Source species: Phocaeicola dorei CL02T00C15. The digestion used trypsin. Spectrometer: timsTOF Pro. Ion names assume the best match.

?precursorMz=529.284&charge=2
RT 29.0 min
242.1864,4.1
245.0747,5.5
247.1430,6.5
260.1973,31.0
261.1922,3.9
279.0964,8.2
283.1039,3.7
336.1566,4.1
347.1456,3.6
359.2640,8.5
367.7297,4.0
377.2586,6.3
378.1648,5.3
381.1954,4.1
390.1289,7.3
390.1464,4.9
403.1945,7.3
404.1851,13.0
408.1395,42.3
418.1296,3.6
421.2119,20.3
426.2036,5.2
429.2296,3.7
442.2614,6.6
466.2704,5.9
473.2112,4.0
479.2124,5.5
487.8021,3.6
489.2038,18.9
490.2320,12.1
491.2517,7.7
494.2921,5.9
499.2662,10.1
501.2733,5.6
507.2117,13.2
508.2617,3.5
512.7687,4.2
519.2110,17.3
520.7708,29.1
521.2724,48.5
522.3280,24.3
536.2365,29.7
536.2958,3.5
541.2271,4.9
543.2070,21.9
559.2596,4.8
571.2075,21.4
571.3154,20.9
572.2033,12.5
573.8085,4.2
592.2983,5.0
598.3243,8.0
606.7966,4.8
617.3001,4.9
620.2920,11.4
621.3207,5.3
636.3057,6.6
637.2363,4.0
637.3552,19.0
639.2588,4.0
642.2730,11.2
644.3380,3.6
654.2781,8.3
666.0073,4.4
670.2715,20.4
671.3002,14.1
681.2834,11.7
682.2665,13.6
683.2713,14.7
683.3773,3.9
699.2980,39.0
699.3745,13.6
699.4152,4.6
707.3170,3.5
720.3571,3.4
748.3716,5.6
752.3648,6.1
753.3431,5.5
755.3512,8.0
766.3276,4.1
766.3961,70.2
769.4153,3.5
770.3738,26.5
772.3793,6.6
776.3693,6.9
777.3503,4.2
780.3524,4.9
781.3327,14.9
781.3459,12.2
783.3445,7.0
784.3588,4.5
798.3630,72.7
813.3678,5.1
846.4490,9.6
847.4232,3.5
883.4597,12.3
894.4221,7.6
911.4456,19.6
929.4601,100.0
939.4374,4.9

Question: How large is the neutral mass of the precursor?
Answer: Evaluating 2 × (m/z − 1.00728) gives 1056.553 Da.

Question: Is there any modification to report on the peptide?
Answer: Negative.

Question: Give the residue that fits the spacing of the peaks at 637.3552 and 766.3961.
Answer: Here the gap is 129.0409, a match for glutamate (E) with its residue mass of 129.0426.

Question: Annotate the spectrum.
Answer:
260.1973,y2 +LK
359.2640,y3 +V
522.3280,y4 +Y
637.3552,y5 +D
766.3961,y6 +E
929.4601,y7 +Y
421.2119,b3 +KYE
536.2365,b4 +D
699.2980,b5 +Y
798.3630,b6 +V
911.4456,b7 +L
242.1864,y2-H2O
403.1945,b3-H2O
404.1851,b3-NH3
519.2110,b4-NH3
681.2834,b5-H2O
682.2665,b5-NH3
780.3524,b6-H2O
781.3459,b6-NH3
894.4221,b7-NH3
671.3002,a5
770.3738,a6
883.4597,a7
520.7708,precursor-NH3^2+
245.0747,int. ED
279.0964,int. DY
378.1648,int. DYV
390.1289,int. YED-H2O
408.1395,int. YED
491.2517,int. DYVL
507.2117,int. EDYV

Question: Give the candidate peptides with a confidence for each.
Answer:
* KYEDYVLK (0.99)